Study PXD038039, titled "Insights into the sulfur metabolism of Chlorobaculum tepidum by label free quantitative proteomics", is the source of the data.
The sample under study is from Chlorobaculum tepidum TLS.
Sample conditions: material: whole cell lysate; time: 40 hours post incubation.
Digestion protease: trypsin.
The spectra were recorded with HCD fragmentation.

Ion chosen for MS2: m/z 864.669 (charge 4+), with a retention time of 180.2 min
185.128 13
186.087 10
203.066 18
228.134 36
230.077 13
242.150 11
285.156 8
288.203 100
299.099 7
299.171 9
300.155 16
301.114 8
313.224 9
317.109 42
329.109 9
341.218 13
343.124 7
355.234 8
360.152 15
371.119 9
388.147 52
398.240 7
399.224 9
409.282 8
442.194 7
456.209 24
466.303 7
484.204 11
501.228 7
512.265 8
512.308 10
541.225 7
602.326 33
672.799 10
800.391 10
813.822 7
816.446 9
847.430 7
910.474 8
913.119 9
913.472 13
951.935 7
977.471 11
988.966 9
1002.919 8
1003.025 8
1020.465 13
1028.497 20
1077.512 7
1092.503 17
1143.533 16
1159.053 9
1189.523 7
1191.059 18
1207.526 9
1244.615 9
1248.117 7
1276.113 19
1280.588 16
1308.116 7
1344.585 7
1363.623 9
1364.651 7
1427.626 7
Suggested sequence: SDNALGVALGIEVLHNFTLM(ox)HDDIM(ox)DQADLR
ID confidence: high
PTMs: oxidation on M20 and oxidation on M25
Chemical formula: C147H235N41O51S2
Calculated mass: 3454.6497 Da
Cleavages seen: 12 of 30
Measured neutral mass: 3454.647 Da
Residues the ladder does not order: S1-D2, G6-A8, G10-M20, I24-D26, Q27-D29, L30-R31
Marked peaks:
- 288.20: y(2)
- 602.33: y(5)
- 977.47: y(8)
- 1092.50: y(9)
- 1207.53: y(10)
- 1344.59: y(11)
- 672.80: y(11)(2+)
- 1308.12: y(22)(2+)
- 1364.65: y(23)(2+)
- 203.07: b(2)
- 317.11: b(3)
- 388.15: b(4)
- 501.23: b(5)
- 800.39: y(7)-CH4SO
- 913.47: y(8)-CH4SO
- 1028.50: y(9)-CH4SO
- 1143.53: y(10)-CH4SO
- 1189.52: y(10)-H2O
- 1280.59: y(11)-CH4SO
- 1427.63: y(12)-CH4SO
- 1276.11: y(22)-CH4SO(2+)
- 299.10: b(3)-H2O
- 371.12: b(4)-NH3
- 484.20: b(5)-NH3
- 541.23: b(6)-NH3
- 360.15: a(4)
- 185.13: int(AL)
- 186.09: int(NA)
- 228.13: int(GVA)
- 230.08: int(DN)
- 242.15: int(ALG)
- 299.17: int(NAL)
- 300.16: int(GIE)
- 301.11: int(DNA)
- 341.22: int(ALGV)
- 355.23: int(ALGI)
- 399.22: int(GIEV)
- 512.27: int(LHNF)